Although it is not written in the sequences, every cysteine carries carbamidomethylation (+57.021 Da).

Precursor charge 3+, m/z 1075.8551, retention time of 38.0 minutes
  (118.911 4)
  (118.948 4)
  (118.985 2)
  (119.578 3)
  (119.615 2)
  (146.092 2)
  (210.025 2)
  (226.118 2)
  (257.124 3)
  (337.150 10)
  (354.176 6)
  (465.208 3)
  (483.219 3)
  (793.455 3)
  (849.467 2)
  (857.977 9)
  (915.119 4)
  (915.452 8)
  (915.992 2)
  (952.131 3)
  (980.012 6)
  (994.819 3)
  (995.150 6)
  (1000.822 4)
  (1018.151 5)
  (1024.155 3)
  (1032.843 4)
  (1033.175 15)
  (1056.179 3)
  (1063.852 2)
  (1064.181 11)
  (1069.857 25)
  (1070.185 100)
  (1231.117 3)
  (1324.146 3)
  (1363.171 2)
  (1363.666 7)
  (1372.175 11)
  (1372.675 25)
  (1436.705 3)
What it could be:
* EPQQPGEKEEDEDEQPRPIPFPRPQPR	60%
Measured neutral mass: 3224.543 Da
Peak annotations: y13(2+) (793.455); y14(2+) (857.977); y16(2+) (980.012); y23(2+) (1372.175); y26(3+) (1032.843); b4 (483.219); y14-NH3(2+) (849.467); y23-H2O(2+) (1363.171); y23-NH3(2+) (1363.666); b3-H2O (337.150); b4-H2O (465.208); precursor-H2O(3+) (1069.857); precursor-NH3(3+) (1070.185); internal PQ (226.118); internal QQ (257.124); internal PQQ (354.176); y23(2+) M+1 (1372.675)

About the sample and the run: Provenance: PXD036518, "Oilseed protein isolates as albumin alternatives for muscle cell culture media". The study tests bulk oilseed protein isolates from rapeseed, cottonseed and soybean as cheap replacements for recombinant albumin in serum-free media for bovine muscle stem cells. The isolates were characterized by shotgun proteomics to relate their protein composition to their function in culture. The sample: organism: Glycine max; material: soybean protein isolate; extract: alkaline extraction, acid precipitation, soluble at pH 7.2, ultrafiltration 3 kDa. The digesting enzyme was trypsin. Instrument: Orbitrap Exploris 480 (fragmentation by HCD).